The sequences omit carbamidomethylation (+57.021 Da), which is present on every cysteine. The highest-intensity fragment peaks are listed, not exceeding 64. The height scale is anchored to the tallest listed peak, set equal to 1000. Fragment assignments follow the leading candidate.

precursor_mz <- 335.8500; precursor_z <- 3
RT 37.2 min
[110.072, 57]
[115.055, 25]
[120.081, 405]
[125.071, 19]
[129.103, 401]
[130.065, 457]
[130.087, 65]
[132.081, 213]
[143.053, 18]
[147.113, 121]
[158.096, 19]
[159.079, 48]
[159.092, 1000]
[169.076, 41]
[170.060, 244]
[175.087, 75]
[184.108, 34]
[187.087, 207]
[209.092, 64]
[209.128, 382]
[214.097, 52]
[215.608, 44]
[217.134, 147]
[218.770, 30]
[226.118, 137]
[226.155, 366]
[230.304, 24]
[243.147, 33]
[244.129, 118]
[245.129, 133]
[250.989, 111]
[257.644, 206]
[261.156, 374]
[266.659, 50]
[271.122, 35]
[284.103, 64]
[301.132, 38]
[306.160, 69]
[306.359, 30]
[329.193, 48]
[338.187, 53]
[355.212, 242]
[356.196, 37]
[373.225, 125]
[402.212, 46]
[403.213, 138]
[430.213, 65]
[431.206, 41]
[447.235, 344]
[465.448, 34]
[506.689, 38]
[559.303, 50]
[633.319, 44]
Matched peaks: 147.113: y1; 261.156: y2; 447.235: y3; 633.319: y4; 226.155: b2; 373.225: b3; 559.303: b4; 430.213: b6 2+; 129.103: y1-H2O; 130.087: y1-NH3; 243.147: y2-H2O; 244.129: y2-NH3; 215.608: y3-NH3 2+; 209.128: b2-NH3; 355.212: b3-H2O; 356.196: b3-NH3; 217.134: internal PF-CO; 245.129: internal PF; 301.132: internal WN; 431.206: internal PFW; 120.081: immonium F; 159.092: immonium W
Rank 1: KPFWWNK (fairly high)
Theoretical neutral mass: 1004.5232 Da
Precursor mass error: +4.9 ppm
Share of listed intensity explained: 63%
Organism: Homo sapiens
Measured neutral mass: 1004.528 Da
Stretches of unproven order: K1-P2

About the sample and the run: The specimen is from Homo sapiens. Protein cleavage by trypsin. Fragmentation mode: HCD.